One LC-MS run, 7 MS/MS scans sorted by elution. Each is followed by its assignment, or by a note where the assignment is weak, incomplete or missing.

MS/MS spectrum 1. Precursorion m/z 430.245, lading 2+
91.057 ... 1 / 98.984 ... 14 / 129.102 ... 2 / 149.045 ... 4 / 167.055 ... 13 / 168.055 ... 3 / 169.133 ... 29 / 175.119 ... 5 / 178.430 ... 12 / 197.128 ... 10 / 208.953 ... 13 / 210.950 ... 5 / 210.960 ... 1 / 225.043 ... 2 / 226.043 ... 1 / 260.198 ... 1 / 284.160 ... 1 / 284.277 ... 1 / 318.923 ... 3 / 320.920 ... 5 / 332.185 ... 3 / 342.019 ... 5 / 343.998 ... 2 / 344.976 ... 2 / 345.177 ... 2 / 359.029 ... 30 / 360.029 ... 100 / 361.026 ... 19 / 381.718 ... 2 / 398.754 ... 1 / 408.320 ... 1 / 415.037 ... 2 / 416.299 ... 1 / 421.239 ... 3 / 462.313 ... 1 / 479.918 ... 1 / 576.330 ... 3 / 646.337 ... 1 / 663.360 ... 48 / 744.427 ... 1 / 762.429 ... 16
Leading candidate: PVSC(+57.02)IKR, probability 98%
Annotation:
91.057 ... 1 <none> / 98.984 ... 14 <none> / 129.102 ... 2 <none> / 149.045 ... 4 <none> / 167.055 ... 13 <none> / 168.055 ... 3 <none> / 169.133 ... 29 <a2> / 175.119 ... 5 <y1> / 178.430 ... 12 <none> / 197.128 ... 10 <b2> / 208.953 ... 13 <none> / 210.950 ... 5 <none> / 210.960 ... 1 <none> / 225.043 ... 2 <none> / 226.043 ... 1 <none> / 260.198 ... 1 <none> / 284.160 ... 1 <b3> / 284.277 ... 1 <none> / 318.923 ... 3 <none> / 320.920 ... 5 <none> / 332.185 ... 3 <y5^2> / 342.019 ... 5 <none> / 343.998 ... 2 <none> / 344.976 ... 2 <none> / 345.177 ... 2 <none> / 359.029 ... 30 <none> / 360.029 ... 100 <none> / 361.026 ... 19 <none> / 381.718 ... 2 <y6^2> / 398.754 ... 1 <none> / 408.320 ... 1 <none> / 415.037 ... 2 <none> / 416.299 ... 1 <y3> / 421.239 ... 3 <parent-H2O^2> / 462.313 ... 1 <none> / 479.918 ... 1 <none> / 576.330 ... 3 <y4> / 646.337 ... 1 <y5-NH3> / 663.360 ... 48 <y5> / 744.427 ... 1 <none> / 762.429 ... 16 <y6>

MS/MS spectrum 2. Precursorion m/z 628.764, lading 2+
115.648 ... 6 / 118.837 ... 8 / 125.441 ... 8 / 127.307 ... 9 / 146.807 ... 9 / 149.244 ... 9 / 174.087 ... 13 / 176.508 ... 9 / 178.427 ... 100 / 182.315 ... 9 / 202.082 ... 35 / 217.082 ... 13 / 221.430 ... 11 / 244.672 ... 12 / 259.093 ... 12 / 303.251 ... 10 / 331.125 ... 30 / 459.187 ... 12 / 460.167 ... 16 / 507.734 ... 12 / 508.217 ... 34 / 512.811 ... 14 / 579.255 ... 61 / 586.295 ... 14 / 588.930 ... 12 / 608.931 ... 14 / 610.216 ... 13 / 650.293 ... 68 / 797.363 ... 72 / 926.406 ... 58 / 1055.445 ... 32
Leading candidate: NSEEFAAAM(+15.99)S(+27.99)R, probability 85%
Annotation:
115.648 ... 6 <none> / 118.837 ... 8 <none> / 125.441 ... 8 <none> / 127.307 ... 9 <none> / 146.807 ... 9 <none> / 149.244 ... 9 <none> / 174.087 ... 13 <a2> / 176.508 ... 9 <none> / 178.427 ... 100 <none> / 182.315 ... 9 <none> / 202.082 ... 35 <b2> / 217.082 ... 13 <SE internal> / 221.430 ... 11 <none> / 244.672 ... 12 <none> / 259.093 ... 12 <EE internal> / 303.251 ... 10 <none> / 331.125 ... 30 <b3> / 459.187 ... 12 <none> / 460.167 ... 16 <b4> / 507.734 ... 12 <none> / 508.217 ... 34 <y4> / 512.811 ... 14 <none> / 579.255 ... 61 <y5> / 586.295 ... 14 <y6-CH4SO> / 588.930 ... 12 <none> / 608.931 ... 14 <none> / 610.216 ... 13 <none> / 650.293 ... 68 <y6> / 797.363 ... 72 <y7> / 926.406 ... 58 <y8> / 1055.445 ... 32 <y9>

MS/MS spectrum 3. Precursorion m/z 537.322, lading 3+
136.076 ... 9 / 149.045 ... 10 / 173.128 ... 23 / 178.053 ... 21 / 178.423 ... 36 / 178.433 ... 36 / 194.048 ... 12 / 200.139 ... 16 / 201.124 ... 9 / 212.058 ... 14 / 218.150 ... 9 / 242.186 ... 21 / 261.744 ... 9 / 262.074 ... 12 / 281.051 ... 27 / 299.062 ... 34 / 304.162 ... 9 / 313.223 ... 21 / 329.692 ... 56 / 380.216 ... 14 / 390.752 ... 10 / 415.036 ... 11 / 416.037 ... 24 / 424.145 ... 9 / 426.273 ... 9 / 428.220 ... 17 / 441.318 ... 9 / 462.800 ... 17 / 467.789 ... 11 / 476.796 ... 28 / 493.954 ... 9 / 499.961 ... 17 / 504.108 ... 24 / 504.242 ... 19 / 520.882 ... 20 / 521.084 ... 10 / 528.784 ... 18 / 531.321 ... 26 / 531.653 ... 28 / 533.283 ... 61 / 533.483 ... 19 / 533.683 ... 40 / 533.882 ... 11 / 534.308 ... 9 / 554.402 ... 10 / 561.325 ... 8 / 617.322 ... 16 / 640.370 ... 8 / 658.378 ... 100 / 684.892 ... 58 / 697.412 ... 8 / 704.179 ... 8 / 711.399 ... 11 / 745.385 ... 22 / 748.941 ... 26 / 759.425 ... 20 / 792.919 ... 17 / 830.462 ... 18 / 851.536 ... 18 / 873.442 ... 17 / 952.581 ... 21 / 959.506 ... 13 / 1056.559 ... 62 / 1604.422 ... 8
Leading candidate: not identified

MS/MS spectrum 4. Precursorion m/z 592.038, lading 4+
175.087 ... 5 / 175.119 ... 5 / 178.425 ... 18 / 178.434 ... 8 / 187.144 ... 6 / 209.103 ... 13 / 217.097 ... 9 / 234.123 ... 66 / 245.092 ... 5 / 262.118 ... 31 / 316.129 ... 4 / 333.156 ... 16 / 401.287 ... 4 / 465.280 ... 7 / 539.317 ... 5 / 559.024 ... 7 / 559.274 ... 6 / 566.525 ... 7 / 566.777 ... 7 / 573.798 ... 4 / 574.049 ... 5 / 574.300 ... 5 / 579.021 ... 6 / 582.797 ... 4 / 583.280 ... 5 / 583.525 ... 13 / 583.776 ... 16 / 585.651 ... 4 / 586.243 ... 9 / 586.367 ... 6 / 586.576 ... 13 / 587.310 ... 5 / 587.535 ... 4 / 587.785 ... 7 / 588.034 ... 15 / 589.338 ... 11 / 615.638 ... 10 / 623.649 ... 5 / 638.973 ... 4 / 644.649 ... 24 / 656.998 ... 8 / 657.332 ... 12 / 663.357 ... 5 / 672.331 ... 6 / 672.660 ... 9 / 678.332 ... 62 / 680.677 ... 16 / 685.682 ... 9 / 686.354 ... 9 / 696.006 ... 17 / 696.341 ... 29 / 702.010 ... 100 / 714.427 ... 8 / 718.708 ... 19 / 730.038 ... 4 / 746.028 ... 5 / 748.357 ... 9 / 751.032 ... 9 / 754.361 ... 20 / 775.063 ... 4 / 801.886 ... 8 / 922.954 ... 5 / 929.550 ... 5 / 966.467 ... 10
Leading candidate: NFATSNKM(+31.99)DM(+15.99)TFSKQNALLR, probability 90%
Annotation:
175.087 ... 5 <none> / 175.119 ... 5 <y1> / 178.425 ... 18 <none> / 178.434 ... 8 <none> / 187.144 ... 6 <none> / 209.103 ... 13 <none> / 217.097 ... 9 <none> / 234.123 ... 66 <a2> / 245.092 ... 5 <b2-NH3> / 262.118 ... 31 <b2> / 316.129 ... 4 <b3-NH3> / 333.156 ... 16 <b3> / 401.287 ... 4 <y3> / 465.280 ... 7 <y8^2> / 539.317 ... 5 <none> / 559.024 ... 7 <none> / 559.274 ... 6 <none> / 566.525 ... 7 <none> / 566.777 ... 7 <none> / 573.798 ... 4 <none> / 574.049 ... 5 <none> / 574.300 ... 5 <none> / 579.021 ... 6 <none> / 582.797 ... 4 <none> / 583.280 ... 5 <none> / 583.525 ... 13 <none> / 583.776 ... 16 <none> / 585.651 ... 4 <none> / 586.243 ... 9 <none> / 586.367 ... 6 <y5> / 586.576 ... 13 <none> / 587.310 ... 5 <none> / 587.535 ... 4 <parent-H2O^4> / 587.785 ... 7 <parent-NH3^4> / 588.034 ... 15 <parent-NH3^4 13C> / 589.338 ... 11 <y10^2> / 615.638 ... 10 <y15^3> / 623.649 ... 5 <none> / 638.973 ... 4 <none> / 644.649 ... 24 <y16^3> / 656.998 ... 8 <none> / 657.332 ... 12 <none> / 663.357 ... 5 <none> / 672.331 ... 6 <none> / 672.660 ... 9 <none> / 678.332 ... 62 <y17^3> / 680.677 ... 16 <none> / 685.682 ... 9 <none> / 686.354 ... 9 <none> / 696.006 ... 17 <none> / 696.341 ... 29 <none> / 702.010 ... 100 <y18^3> / 714.427 ... 8 <y6> / 718.708 ... 19 <none> / 730.038 ... 4 <none> / 746.028 ... 5 <none> / 748.357 ... 9 <none> / 751.032 ... 9 <y19^3> / 754.361 ... 20 <none> / 775.063 ... 4 <none> / 801.886 ... 8 <y13^2> / 922.954 ... 5 <y15^2> / 929.550 ... 5 <y8> / 966.467 ... 10 <y16^2>

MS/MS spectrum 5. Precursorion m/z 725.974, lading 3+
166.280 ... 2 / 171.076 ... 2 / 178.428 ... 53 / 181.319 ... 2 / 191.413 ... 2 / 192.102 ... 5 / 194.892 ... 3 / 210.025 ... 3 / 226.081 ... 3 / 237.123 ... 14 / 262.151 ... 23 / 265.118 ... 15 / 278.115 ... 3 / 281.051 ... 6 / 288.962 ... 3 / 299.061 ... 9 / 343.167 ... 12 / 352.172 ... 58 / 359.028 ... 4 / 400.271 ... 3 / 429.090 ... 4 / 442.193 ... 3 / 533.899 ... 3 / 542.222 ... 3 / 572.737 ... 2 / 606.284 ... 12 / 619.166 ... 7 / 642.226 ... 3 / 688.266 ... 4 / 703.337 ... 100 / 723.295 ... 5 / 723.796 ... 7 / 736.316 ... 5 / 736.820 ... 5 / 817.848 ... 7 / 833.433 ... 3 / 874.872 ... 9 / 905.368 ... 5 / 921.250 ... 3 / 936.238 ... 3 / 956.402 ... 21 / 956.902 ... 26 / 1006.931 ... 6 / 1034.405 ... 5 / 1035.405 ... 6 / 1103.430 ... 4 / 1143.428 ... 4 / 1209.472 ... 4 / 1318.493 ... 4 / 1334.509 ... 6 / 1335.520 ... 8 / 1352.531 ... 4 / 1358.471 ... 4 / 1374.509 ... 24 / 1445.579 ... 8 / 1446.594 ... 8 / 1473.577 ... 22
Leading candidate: YTYNYEAESSSGVPGTADSR + a sodium ion in place of a proton (+21.982 Da) (site open), probability 90%
Annotation:
166.280 ... 2 <none> / 171.076 ... 2 <none> / 178.428 ... 53 <none> / 181.319 ... 2 <none> / 191.413 ... 2 <none> / 192.102 ... 5 <none> / 194.892 ... 3 <none> / 210.025 ... 3 <none> / 226.081 ... 3 <none> / 237.123 ... 14 <a2> / 262.151 ... 23 <y2> / 265.118 ... 15 <b2> / 278.115 ... 3 <YN internal> / 281.051 ... 6 <none> / 288.962 ... 3 <none> / 299.061 ... 9 <none> / 343.167 ... 12 <y7-H2O^2> / 352.172 ... 58 <y7^2> / 359.028 ... 4 <none> / 400.271 ... 3 <none> / 429.090 ... 4 <none> / 442.193 ... 3 <PGTAD internal> / 533.899 ... 3 <none> / 542.222 ... 3 <b4> / 572.737 ... 2 <none> / 606.284 ... 12 <y6> / 619.166 ... 7 <none> / 642.226 ... 3 <none> / 688.266 ... 4 <b5-NH3> / 703.337 ... 100 <y7> / 723.295 ... 5 <none> / 723.796 ... 7 <none> / 736.316 ... 5 <y15^2> / 736.820 ... 5 <y15^2 13C> / 817.848 ... 7 <y16^2> / 833.433 ... 3 <none> / 874.872 ... 9 <y17^2> / 905.368 ... 5 <b7> / 921.250 ... 3 <none> / 936.238 ... 3 <none> / 956.402 ... 21 <y18^2> / 956.902 ... 26 <y18^2 13C> / 1006.931 ... 6 <y19^2> / 1034.405 ... 5 <none> / 1035.405 ... 6 <none> / 1103.430 ... 4 <none> / 1143.428 ... 4 <b9> / 1209.472 ... 4 <none> / 1318.493 ... 4 <none> / 1334.509 ... 6 <none> / 1335.520 ... 8 <none> / 1352.531 ... 4 <none> / 1358.471 ... 4 <none> / 1374.509 ... 24 <b12> / 1445.579 ... 8 <a13> / 1446.594 ... 8 <a13 13C> / 1473.577 ... 22 <b13>

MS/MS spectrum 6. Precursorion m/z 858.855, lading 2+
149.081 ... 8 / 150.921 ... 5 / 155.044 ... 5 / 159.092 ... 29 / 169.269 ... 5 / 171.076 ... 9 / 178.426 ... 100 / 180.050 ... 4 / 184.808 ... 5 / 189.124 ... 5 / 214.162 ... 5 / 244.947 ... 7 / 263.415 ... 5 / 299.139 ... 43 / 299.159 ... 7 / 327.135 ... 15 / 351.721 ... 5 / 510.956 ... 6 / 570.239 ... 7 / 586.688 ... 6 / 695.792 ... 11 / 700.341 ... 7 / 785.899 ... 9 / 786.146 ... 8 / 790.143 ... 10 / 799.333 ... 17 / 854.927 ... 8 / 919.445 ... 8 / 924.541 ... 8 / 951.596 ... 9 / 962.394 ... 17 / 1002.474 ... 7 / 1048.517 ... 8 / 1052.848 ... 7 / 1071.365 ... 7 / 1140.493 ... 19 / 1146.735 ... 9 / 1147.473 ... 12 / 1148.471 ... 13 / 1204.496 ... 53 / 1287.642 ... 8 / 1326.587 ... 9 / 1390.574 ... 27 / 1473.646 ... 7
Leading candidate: YYWGGQYTW(+31.99)DM(+15.99)AK, probability 35%
Annotation:
149.081 ... 8 <none> / 150.921 ... 5 <none> / 155.044 ... 5 <none> / 159.092 ... 29 <W immonium> / 169.269 ... 5 <none> / 171.076 ... 9 <none> / 178.426 ... 100 <none> / 180.050 ... 4 <none> / 184.808 ... 5 <none> / 189.124 ... 5 <none> / 214.162 ... 5 <none> / 244.947 ... 7 <none> / 263.415 ... 5 <none> / 299.139 ... 43 <a2> / 299.159 ... 7 <none> / 327.135 ... 15 <b2> / 351.721 ... 5 <none> / 510.956 ... 6 <none> / 570.239 ... 7 <b4> / 586.688 ... 6 <none> / 695.792 ... 11 <y11^2> / 700.341 ... 7 <none> / 785.899 ... 9 <none> / 786.146 ... 8 <none> / 790.143 ... 10 <none> / 799.333 ... 17 <y6> / 854.927 ... 8 <none> / 919.445 ... 8 <none> / 924.541 ... 8 <none> / 951.596 ... 9 <none> / 962.394 ... 17 <y7> / 1002.474 ... 7 <none> / 1048.517 ... 8 <none> / 1052.848 ... 7 <none> / 1071.365 ... 7 <none> / 1140.493 ... 19 <y10-CH4SO> / 1146.735 ... 9 <none> / 1147.473 ... 12 <y9> / 1148.471 ... 13 <y9 13C> / 1204.496 ... 53 <y10> / 1287.642 ... 8 <none> / 1326.587 ... 9 <y11-CH4SO> / 1390.574 ... 27 <y11> / 1473.646 ... 7 <none>

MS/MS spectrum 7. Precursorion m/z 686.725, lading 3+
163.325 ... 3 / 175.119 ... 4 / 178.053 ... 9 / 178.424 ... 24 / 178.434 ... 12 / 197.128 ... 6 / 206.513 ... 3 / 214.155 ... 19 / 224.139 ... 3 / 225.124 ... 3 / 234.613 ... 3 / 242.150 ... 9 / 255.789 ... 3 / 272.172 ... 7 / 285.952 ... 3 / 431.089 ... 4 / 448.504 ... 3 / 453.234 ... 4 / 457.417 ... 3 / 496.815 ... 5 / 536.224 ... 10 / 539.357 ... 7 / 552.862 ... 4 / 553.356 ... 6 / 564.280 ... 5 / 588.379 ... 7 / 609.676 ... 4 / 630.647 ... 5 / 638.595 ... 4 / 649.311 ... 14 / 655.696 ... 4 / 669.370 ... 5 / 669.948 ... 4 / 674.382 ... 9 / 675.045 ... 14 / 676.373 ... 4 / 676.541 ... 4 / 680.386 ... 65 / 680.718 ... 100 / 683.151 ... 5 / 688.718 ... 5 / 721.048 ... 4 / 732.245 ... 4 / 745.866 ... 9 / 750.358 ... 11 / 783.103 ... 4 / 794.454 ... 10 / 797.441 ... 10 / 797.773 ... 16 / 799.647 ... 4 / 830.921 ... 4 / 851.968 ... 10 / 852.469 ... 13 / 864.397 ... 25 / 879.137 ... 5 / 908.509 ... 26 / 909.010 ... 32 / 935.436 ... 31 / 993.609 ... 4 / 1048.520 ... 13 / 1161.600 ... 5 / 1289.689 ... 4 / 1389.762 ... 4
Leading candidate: QLLDAKVKLIANTLC(+57.02)NSR at M+1, probability 99%
Annotation:
163.325 ... 3 <none> / 175.119 ... 4 <y1> / 178.053 ... 9 <none> / 178.424 ... 24 <none> / 178.434 ... 12 <none> / 197.128 ... 6 <none> / 206.513 ... 3 <none> / 214.155 ... 19 <a2> / 224.139 ... 3 <b2-H2O> / 225.124 ... 3 <b2-NH3> / 234.613 ... 3 <none> / 242.150 ... 9 <b2> / 255.789 ... 3 <none> / 272.172 ... 7 <none> / 285.952 ... 3 <none> / 431.089 ... 4 <none> / 448.504 ... 3 <none> / 453.234 ... 4 <b4-NH3> / 457.417 ... 3 <none> / 496.815 ... 5 <b9-NH3^2> / 536.224 ... 10 <y4> / 539.357 ... 7 <none> / 552.862 ... 4 <b10-H2O^2> / 553.356 ... 6 <b10-NH3^2> / 564.280 ... 5 <none> / 588.379 ... 7 <b11-H2O^2> / 609.676 ... 4 <none> / 630.647 ... 5 <none> / 638.595 ... 4 <none> / 649.311 ... 14 <y5> / 655.696 ... 4 <none> / 669.370 ... 5 <none> / 669.948 ... 4 <none> / 674.382 ... 9 <none> / 675.045 ... 14 <none> / 676.373 ... 4 <none> / 676.541 ... 4 <none> / 680.386 ... 65 <parent-H2O^3> / 680.718 ... 100 <parent-NH3^3> / 683.151 ... 5 <none> / 688.718 ... 5 <none> / 721.048 ... 4 <none> / 732.245 ... 4 <none> / 745.866 ... 9 <none> / 750.358 ... 11 <y6> / 783.103 ... 4 <none> / 794.454 ... 10 <y14^2> / 797.441 ... 10 <none> / 797.773 ... 16 <none> / 799.647 ... 4 <none> / 830.921 ... 4 <none> / 851.968 ... 10 <y15^2> / 852.469 ... 13 <y15^2 13C> / 864.397 ... 25 <y7> / 879.137 ... 5 <none> / 908.509 ... 26 <y16^2> / 909.010 ... 32 <y16^2 13C> / 935.436 ... 31 <y8> / 993.609 ... 4 <none> / 1048.520 ... 13 <y9> / 1161.600 ... 5 <y10> / 1289.689 ... 4 <y11> / 1389.762 ... 4 <none>

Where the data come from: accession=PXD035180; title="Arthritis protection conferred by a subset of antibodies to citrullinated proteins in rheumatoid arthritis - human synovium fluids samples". The sample derives from Homo sapiens. The sample was digested using trypsin. Acquisition details: instrument Orbitrap Fusion Lumos, fragmentation HCD.